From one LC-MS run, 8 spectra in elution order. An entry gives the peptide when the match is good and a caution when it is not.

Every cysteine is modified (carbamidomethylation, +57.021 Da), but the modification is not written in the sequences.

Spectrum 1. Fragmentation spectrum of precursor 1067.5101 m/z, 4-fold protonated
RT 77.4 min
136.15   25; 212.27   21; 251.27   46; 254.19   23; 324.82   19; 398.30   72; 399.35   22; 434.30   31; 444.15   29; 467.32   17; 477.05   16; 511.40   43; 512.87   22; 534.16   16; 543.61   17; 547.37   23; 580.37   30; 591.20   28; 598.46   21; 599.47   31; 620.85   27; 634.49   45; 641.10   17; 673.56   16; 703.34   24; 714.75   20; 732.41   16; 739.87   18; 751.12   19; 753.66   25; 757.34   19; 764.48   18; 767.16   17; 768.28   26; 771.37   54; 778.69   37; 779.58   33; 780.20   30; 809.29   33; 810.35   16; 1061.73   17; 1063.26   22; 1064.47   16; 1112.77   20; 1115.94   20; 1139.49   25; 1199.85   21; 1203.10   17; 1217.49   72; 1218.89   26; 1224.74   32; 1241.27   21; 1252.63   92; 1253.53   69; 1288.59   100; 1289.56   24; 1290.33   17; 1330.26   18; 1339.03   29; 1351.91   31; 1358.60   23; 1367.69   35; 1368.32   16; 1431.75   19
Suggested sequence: IHFISPNIYCCGAGTAADTDMTTQ[Deamidated]LISSNLELHSLTTGR - 45%; alternatively IHFISPNIYCCGAGTAADTDMTTQLISSN[Deamidated]LELHSLTTGR - 15%; alternatively IHFISPN[Deamidated]IYCCGAGTAADTDMTTQLISSNLELHSLTTGR - 10%; alternatively IHFISPNIYCCGAGTAADTDMTTQLISSNLELHSLTTGR isolated at M+1 - 5%; alternatively other - 25%
Peaks accounted for for the first candidate:
136.15   25 imm Y; 212.27   21 ?; 251.27   46 b_2; 254.19   23 ?; 324.82   19 ?; 398.30   72 b_3; 399.35   22 b_3 iso1; 434.30   31 y_4; 444.15   29 ?; 467.32   17 ?; 477.05   16 ?; 511.40   43 b_4; 512.87   22 ?; 534.16   16 ?; 543.61   17 b_9^2; 547.37   23 y_5; 580.37   30 b_5-H2O; 591.20   28 ?; 598.46   21 b_5; 599.47   31 ?; 620.85   27 y_11^2; 634.49   45 y_6; 641.10   17 ?; 673.56   16 ?; 703.34   24 b_11^2; 714.75   20 ?; 732.41   16 ?; 739.87   18 ?; 751.12   19 ?; 753.66   25 ?; 757.34   19 ?; 764.48   18 y_14^2; 767.16   17 ?; 768.28   26 ?; 771.37   54 y_7; 778.69   37 ?; 779.58   33 ?; 780.20   30 ?; 809.29   33 ?; 810.35   16 ?; 1061.73   17 y_30^3; 1063.26   22 prec-H2O^4; 1064.47   16 ?; 1112.77   20 ?; 1115.94   20 y_31^3; 1139.49   25 ?; 1199.85   21 ?; 1203.10   17 ?; 1217.49   72 y_22^2; 1218.89   26 ?; 1224.74   32 ?; 1241.27   21 ?; 1252.63   92 ?; 1253.53   69 ?; 1288.59   100 y_24^2; 1289.56   24 ?; 1290.33   17 ?; 1330.26   18 y_25-H2O^2; 1339.03   29 ?; 1351.91   31 ?; 1358.60   23 ?; 1367.69   35 y_26^2; 1368.32   16 ?; 1431.75   19 y_28^2

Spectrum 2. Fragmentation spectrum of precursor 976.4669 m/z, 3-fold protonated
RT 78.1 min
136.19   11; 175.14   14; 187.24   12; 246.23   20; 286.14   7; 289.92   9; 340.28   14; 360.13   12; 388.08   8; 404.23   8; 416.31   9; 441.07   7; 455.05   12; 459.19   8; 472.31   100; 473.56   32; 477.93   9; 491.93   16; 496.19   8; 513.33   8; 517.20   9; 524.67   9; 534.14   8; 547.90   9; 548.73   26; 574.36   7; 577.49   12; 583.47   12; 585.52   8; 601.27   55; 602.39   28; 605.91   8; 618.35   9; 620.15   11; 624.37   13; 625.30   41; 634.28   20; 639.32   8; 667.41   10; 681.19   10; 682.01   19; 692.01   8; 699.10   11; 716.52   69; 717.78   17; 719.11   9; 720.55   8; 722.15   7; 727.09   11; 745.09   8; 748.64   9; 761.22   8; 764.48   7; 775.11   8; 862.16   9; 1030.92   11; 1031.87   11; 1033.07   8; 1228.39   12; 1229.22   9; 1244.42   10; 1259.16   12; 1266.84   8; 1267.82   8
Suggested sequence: YPNKYESVIATLCENLDSLDEPEAR isolated at M+1 - 35%; alternatively YPN[Deamidated]KYESVIATLCENLDSLDEPEAR - 30%; alternatively YPNKYESVIATLCEN[Deamidated]LDSLDEPEAR - 15%; alternatively other - 20%
Peaks accounted for for the first candidate:
136.19   11 imm Y; 175.14   14 y_1; 187.24   12 ?; 246.23   20 y_2; 286.14   7 ?; 289.92   9 ?; 340.28   14 ?; 360.13   12 ?; 388.08   8 ?; 404.23   8 ?; 416.31   9 ?; 441.07   7 ?; 455.05   12 ?; 459.19   8 ?; 472.31   100 y_4; 473.56   32 ?; 477.93   9 ?; 491.93   16 ?; 496.19   8 ?; 513.33   8 ?; 517.20   9 ?; 524.67   9 ?; 534.14   8 ?; 547.90   9 b_9^2; 548.73   26 ?; 574.36   7 ?; 577.49   12 ?; 583.47   12 b_10^2 or y_5-H2O; 585.52   8 ?; 601.27   55 y_5; 602.39   28 y_5 iso1; 605.91   8 ?; 618.35   9 ?; 620.15   11 ?; 624.37   13 ?; 625.30   41 ?; 634.28   20 b_11^2; 639.32   8 ?; 667.41   10 ?; 681.19   10 ?; 682.01   19 ?; 692.01   8 ?; 699.10   11 ?; 716.52   69 y_6; 717.78   17 ?; 719.11   9 ?; 720.55   8 ?; 722.15   7 ?; 727.09   11 ?; 745.09   8 ?; 748.64   9 ?; 761.22   8 ?; 764.48   7 ?; 775.11   8 ?; 862.16   9 ?; 1030.92   11 ?; 1031.87   11 ?; 1033.07   8 ?; 1228.39   12 b_21^2; 1229.22   9 ?; 1244.42   10 ?; 1259.16   12 ?; 1266.84   8 b_11; 1267.82   8 b_22-H2O^2 or y_22-H2O^2

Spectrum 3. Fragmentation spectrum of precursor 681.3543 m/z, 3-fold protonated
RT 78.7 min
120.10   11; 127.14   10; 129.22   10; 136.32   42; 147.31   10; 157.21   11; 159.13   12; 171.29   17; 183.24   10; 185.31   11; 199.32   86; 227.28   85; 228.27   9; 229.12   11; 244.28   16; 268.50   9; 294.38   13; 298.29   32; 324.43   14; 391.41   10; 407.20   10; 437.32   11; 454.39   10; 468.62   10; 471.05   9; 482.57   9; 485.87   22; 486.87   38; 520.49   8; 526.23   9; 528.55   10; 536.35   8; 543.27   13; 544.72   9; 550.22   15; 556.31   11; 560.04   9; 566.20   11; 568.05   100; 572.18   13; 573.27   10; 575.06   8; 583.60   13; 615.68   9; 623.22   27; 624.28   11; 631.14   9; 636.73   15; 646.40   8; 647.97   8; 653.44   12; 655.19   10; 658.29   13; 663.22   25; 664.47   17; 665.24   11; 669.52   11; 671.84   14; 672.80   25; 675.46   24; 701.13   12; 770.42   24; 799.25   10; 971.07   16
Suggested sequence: IIALDGDTK[Carbamyl]NSTFSELFK - 90%
Peaks accounted for:
120.10   11 imm F; 127.14   10 ?; 129.22   10 y_1-H2O; 136.32   42 ?; 147.31   10 y_1; 157.21   11 ?; 159.13   12 ?; 171.29   17 ?; 183.24   10 ?; 185.31   11 ?; 199.32   86 a_2; 227.28   85 b_2; 228.27   9 ?; 229.12   11 ?; 244.28   16 ?; 268.50   9 ?; 294.38   13 y_2; 298.29   32 b_3; 324.43   14 ?; 391.41   10 ?; 407.20   10 y_3; 437.32   11 ?; 454.39   10 ?; 468.62   10 ?; 471.05   9 ?; 482.57   9 ?; 485.87   22 b_9^2; 486.87   38 ?; 520.49   8 ?; 526.23   9 ?; 528.55   10 ?; 536.35   8 y_4; 543.27   13 ?; 544.72   9 ?; 550.22   15 ?; 556.31   11 ?; 560.04   9 ?; 566.20   11 ?; 568.05   100 ?; 572.18   13 ?; 573.27   10 ?; 575.06   8 ?; 583.60   13 b_6; 615.68   9 ?; 623.22   27 y_5; 624.28   11 y_5 iso1; 631.14   9 ?; 636.73   15 ?; 646.40   8 ?; 647.97   8 ?; 653.44   12 ?; 655.19   10 ?; 658.29   13 ?; 663.22   25 ?; 664.47   17 ?; 665.24   11 ?; 669.52   11 ?; 671.84   14 ?; 672.80   25 ?; 675.46   24 ?; 701.13   12 ?; 770.42   24 y_6; 799.25   10 ?; 971.07   16 ?

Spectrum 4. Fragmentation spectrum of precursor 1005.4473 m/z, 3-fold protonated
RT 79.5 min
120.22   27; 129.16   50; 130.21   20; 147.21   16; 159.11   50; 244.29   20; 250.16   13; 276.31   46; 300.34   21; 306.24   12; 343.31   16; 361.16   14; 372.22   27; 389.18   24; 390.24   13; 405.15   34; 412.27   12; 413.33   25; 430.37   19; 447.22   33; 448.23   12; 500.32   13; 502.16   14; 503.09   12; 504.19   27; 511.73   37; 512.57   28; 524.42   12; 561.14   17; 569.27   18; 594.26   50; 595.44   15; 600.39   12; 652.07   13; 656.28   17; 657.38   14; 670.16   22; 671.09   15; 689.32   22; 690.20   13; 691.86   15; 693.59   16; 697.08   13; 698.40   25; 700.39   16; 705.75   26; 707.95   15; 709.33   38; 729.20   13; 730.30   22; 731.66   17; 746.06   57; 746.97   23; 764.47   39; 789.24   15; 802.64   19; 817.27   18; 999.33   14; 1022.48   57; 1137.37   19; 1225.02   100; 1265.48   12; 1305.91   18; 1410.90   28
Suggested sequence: FKEPPAFGPMCDLLWSDPSEDFGNEK isolated at M+1 - 70%; alternatively other - 30%
Peaks accounted for:
120.22   27 imm F; 129.16   50 y_1-H2O; 130.21   20 ?; 147.21   16 y_1; 159.11   50 imm W; 244.29   20 ?; 250.16   13 ?; 276.31   46 y_2 or b_2; 300.34   21 b_5^2; 306.24   12 ?; 343.31   16 ?; 361.16   14 ?; 372.22   27 y_3-H2O; 389.18   24 ?; 390.24   13 ?; 405.15   34 b_3; 412.27   12 ?; 413.33   25 ?; 430.37   19 ?; 447.22   33 y_4; 448.23   12 y_4 iso1; 500.32   13 ?; 502.16   14 b_4; 503.09   12 ?; 504.19   27 ?; 511.73   37 y_9^2; 512.57   28 ?; 524.42   12 ?; 561.14   17 ?; 569.27   18 y_10^2; 594.26   50 y_5; 595.44   15 y_5 iso1; 600.39   12 ?; 652.07   13 ?; 656.28   17 ?; 657.38   14 ?; 670.16   22 ?; 671.09   15 ?; 689.32   22 b_12^2; 690.20   13 ?; 691.86   15 ?; 693.59   16 ?; 697.08   13 ?; 698.40   25 ?; 700.39   16 ?; 705.75   26 ?; 707.95   15 ?; 709.33   38 y_6; 729.20   13 ?; 730.30   22 ?; 731.66   17 ?; 746.06   57 b_13^2; 746.97   23 ?; 764.47   39 ?; 789.24   15 ?; 802.64   19 b_14^2; 817.27   18 b_7; 999.33   14 prec-H2O^3; 1022.48   57 y_9; 1137.37   19 y_10; 1225.02   100 ?; 1265.48   12 ?; 1305.91   18 ?; 1410.90   28 ?

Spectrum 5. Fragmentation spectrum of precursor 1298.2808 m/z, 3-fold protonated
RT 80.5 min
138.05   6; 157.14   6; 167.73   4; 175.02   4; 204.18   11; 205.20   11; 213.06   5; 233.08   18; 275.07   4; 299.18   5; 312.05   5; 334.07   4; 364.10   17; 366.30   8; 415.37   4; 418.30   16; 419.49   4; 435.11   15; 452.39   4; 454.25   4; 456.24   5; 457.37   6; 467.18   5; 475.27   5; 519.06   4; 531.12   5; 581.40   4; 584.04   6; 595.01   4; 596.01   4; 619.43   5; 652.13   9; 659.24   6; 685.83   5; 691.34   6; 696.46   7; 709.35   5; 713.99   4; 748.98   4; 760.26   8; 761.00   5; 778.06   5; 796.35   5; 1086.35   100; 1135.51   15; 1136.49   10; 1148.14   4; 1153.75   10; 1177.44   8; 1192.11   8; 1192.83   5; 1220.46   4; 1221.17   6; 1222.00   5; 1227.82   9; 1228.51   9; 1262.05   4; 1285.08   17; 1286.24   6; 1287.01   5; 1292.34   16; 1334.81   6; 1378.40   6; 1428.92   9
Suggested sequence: TMMACGGSIQTSVN[Deamidated]ALVPDVLGHCQVFEETQIGGER - 65%; alternatively TMMACGGSIQTSVNALVPDVLGHCQVFEETQIGGER isolated at M+1 - 20%
Peaks accounted for for the first candidate:
138.05   6 ?; 157.14   6 y_1-H2O; 167.73   4 ?; 175.02   4 y_1; 204.18   11 ?; 205.20   11 ?; 213.06   5 ?; 233.08   18 b_2; 275.07   4 ?; 299.18   5 ?; 312.05   5 ?; 334.07   4 ?; 364.10   17 b_3; 366.30   8 ?; 415.37   4 ?; 418.30   16 y_4; 419.49   4 y_4 iso1; 435.11   15 b_4; 452.39   4 ?; 454.25   4 ?; 456.24   5 ?; 457.37   6 ?; 467.18   5 ?; 475.27   5 ?; 519.06   4 ?; 531.12   5 y_5; 581.40   4 ?; 584.04   6 ?; 595.01   4 b_5; 596.01   4 ?; 619.43   5 ?; 652.13   9 b_6; 659.24   6 y_6; 685.83   5 ?; 691.34   6 ?; 696.46   7 ?; 709.35   5 ?; 713.99   4 ?; 748.98   4 ?; 760.26   8 y_7; 761.00   5 ?; 778.06   5 ?; 796.35   5 b_8; 1086.35   100 y_19^2; 1135.51   15 y_20^2; 1136.49   10 ?; 1148.14   4 ?; 1153.75   10 y_32^3; 1177.44   8 ?; 1192.11   8 y_21^2; 1192.83   5 ?; 1220.46   4 ?; 1221.17   6 ?; 1222.00   5 ?; 1227.82   9 y_22^2; 1228.51   9 ?; 1262.05   4 ?; 1285.08   17 y_23^2; 1286.24   6 ?; 1287.01   5 ?; 1292.34   16 prec-H2O^3; 1334.81   6 y_24^2; 1378.40   6 ?; 1428.92   9 y_26^2

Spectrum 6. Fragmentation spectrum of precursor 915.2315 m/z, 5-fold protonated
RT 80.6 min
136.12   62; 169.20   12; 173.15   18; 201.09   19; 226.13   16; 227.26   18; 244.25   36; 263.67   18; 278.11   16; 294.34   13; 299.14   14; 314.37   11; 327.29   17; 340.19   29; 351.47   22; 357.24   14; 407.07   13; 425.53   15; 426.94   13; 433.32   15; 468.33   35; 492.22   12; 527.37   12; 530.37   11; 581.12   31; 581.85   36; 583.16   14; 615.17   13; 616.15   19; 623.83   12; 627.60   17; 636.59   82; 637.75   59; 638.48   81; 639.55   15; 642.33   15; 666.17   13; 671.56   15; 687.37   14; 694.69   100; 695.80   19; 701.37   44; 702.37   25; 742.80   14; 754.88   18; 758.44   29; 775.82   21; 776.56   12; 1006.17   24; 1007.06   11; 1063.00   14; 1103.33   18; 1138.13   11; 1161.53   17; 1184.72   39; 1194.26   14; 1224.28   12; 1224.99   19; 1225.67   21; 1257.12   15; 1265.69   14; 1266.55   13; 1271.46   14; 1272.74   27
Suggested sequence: RHPYFYAPELLYYAEQYNEILTQCCAEADKESCLTPK isolated at M+1 - 75%; alternatively RHPYFYAPELLYYAEQYN[Deamidated]EILTQCCAEADKESCLTPK - 5%; alternatively other - 20%
Peaks accounted for for the first candidate:
136.12   62 imm Y; 169.20   12 ?; 173.15   18 y_3^2; 201.09   19 ?; 226.13   16 y_2-H2O; 227.26   18 ?; 244.25   36 y_2; 263.67   18 ?; 278.11   16 ?; 294.34   13 b_2; 299.14   14 ?; 314.37   11 ?; 327.29   17 y_3-H2O; 340.19   29 ?; 351.47   22 b_5^2; 357.24   14 ?; 407.07   13 ?; 425.53   15 ?; 426.94   13 ?; 433.32   15 ?; 468.33   35 b_7^2; 492.22   12 ?; 527.37   12 ?; 530.37   11 ?; 581.12   31 b_9^2; 581.85   36 ?; 583.16   14 ?; 615.17   13 ?; 616.15   19 ?; 623.83   12 ?; 627.60   17 ?; 636.59   82 ?; 637.75   59 ?; 638.48   81 ?; 639.55   15 ?; 642.33   15 ?; 666.17   13 ?; 671.56   15 ?; 687.37   14 y_6-H2O; 694.69   100 b_11^2; 695.80   19 ?; 701.37   44 b_5; 702.37   25 b_5 iso1; 742.80   14 ?; 754.88   18 y_13^2; 758.44   29 ?; 775.82   21 b_12^2; 776.56   12 ?; 1006.17   24 y_17^2; 1007.06   11 ?; 1063.00   14 ?; 1103.33   18 b_17^2; 1138.13   11 ?; 1161.53   17 b_9; 1184.72   39 ?; 1194.26   14 ?; 1224.28   12 ?; 1224.99   19 b_19^2; 1225.67   21 ?; 1257.12   15 ?; 1265.69   14 y_21^2; 1266.55   13 ?; 1271.46   14 ?; 1272.74   27 ?

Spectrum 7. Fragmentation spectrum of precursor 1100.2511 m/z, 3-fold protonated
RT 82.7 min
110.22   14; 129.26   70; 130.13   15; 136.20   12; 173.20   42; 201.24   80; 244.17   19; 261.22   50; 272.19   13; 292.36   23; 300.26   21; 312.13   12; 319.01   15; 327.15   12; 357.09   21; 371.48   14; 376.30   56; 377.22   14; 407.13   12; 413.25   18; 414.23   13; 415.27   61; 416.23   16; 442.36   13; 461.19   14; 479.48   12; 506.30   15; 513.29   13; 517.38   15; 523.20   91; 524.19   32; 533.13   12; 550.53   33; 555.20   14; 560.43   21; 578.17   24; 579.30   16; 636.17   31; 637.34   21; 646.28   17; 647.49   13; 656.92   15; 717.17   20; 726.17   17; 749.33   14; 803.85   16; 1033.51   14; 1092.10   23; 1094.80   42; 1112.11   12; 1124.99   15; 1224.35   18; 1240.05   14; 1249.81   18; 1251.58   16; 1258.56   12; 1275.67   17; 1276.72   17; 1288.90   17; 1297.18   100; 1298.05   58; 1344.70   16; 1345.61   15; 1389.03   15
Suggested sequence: SIVDYKPSLDLLEQQHQ[Deamidated]LIQEALIFDNK - 25%; alternatively SIVDYKPSLDLLEQQHQLIQ[Deamidated]EALIFDNK - 25%; alternatively SIVDYKPSLDLLEQQ[Deamidated]HQLIQEALIFDNK - 25%; alternatively SIVDYKPSLDLLEQ[Deamidated]QHQLIQEALIFDNK - 20%
Peaks accounted for for the first candidate:
110.22   14 imm H; 129.26   70 y_1-H2O; 130.13   15 ?; 136.20   12 imm Y; 173.20   42 a_2; 201.24   80 b_2; 244.17   19 y_2-NH3; 261.22   50 y_2; 272.19   13 a_3; 292.36   23 ?; 300.26   21 b_3; 312.13   12 ?; 319.01   15 y_5^2; 327.15   12 ?; 357.09   21 ?; 371.48   14 ?; 376.30   56 y_3; 377.22   14 y_3 iso1; 407.13   12 ?; 413.25   18 ?; 414.23   13 ?; 415.27   61 b_4; 416.23   16 b_4 iso1; 442.36   13 ?; 461.19   14 ?; 479.48   12 ?; 506.30   15 y_4-NH3; 513.29   13 ?; 517.38   15 ?; 523.20   91 y_4; 524.19   32 y_4 iso1; 533.13   12 ?; 550.53   33 ?; 555.20   14 ?; 560.43   21 ?; 578.17   24 b_5; 579.30   16 ?; 636.17   31 y_5; 637.34   21 ?; 646.28   17 ?; 647.49   13 ?; 656.92   15 ?; 717.17   20 y_12^2; 726.17   17 ?; 749.33   14 y_6; 803.85   16 ?; 1033.51   14 ?; 1092.10   23 ?; 1094.80   42 ?; 1112.11   12 ?; 1124.99   15 ?; 1224.35   18 ?; 1240.05   14 ?; 1249.81   18 ?; 1251.58   16 ?; 1258.56   12 ?; 1275.67   17 b_22^2; 1276.72   17 ?; 1288.90   17 ?; 1297.18   100 y_22^2; 1298.05   58 ?; 1344.70   16 b_12; 1345.61   15 b_12 iso1; 1389.03   15 b_24^2

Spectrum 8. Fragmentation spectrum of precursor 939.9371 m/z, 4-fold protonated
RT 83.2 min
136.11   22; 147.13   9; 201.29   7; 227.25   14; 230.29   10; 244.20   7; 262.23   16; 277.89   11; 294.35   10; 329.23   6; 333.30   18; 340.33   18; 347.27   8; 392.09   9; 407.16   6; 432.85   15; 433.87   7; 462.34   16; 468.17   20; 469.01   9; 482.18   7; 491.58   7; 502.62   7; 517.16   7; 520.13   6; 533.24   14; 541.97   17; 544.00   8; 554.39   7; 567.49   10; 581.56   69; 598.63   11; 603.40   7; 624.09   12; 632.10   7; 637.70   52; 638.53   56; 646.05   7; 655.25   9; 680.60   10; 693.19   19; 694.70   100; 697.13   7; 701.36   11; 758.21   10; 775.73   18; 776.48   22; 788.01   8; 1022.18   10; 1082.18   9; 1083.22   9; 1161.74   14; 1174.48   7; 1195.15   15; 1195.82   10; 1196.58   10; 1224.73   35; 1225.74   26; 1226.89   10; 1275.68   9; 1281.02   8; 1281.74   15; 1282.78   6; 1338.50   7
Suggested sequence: RHPYFYAPELLYYAEQYNEILTQCCAEADK isolated at M+1 - 75%; alternatively RHPYFYAPELLYYAEQYNEILTQ[Deamidated]CCAEADK - 10%; alternatively other - 15%
Peaks accounted for for the first candidate:
136.11   22 imm Y; 147.13   9 y_1; 201.29   7 ?; 227.25   14 ?; 230.29   10 ?; 244.20   7 y_2-H2O; 262.23   16 y_2; 277.89   11 b_4^2; 294.35   10 b_2; 329.23   6 ?; 333.30   18 y_3; 340.33   18 ?; 347.27   8 y_6^2; 392.09   9 ?; 407.16   6 ?; 432.85   15 b_6^2; 433.87   7 ?; 462.34   16 y_4; 468.17   20 b_7^2; 469.01   9 ?; 482.18   7 ?; 491.58   7 y_8^2; 502.62   7 ?; 517.16   7 b_8^2; 520.13   6 ?; 533.24   14 y_5; 541.97   17 y_9^2; 544.00   8 ?; 554.39   7 b_4; 567.49   10 ?; 581.56   69 b_9^2; 598.63   11 y_10^2; 603.40   7 ?; 624.09   12 ?; 632.10   7 ?; 637.70   52 b_10^2; 638.53   56 ?; 646.05   7 ?; 655.25   9 ?; 680.60   10 ?; 693.19   19 y_6; 694.70   100 b_11^2; 697.13   7 ?; 701.36   11 b_5; 758.21   10 ?; 775.73   18 ?; 776.48   22 ?; 788.01   8 ?; 1022.18   10 ?; 1082.18   9 ?; 1083.22   9 ?; 1161.74   14 b_9; 1174.48   7 ?; 1195.15   15 ?; 1195.82   10 y_10; 1196.58   10 ?; 1224.73   35 b_19^2; 1225.74   26 ?; 1226.89   10 ?; 1275.68   9 ?; 1281.02   8 b_20^2; 1281.74   15 ?; 1282.78   6 ?; 1338.50   7 ?

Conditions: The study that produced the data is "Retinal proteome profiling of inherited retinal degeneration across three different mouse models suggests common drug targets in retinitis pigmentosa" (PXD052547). Sample origin: Mus musculus. Recorded for this sample: material: retina; genotype: RhoP23H/WT heterozygous; health: retinitis pigmentosa model (autosomal dominant). Proteolysis: trypsin. The instrument was Orbitrap Fusion Lumos, and the fragmentation method was HCD. Fragment m/z values are accurate only to about 0.5.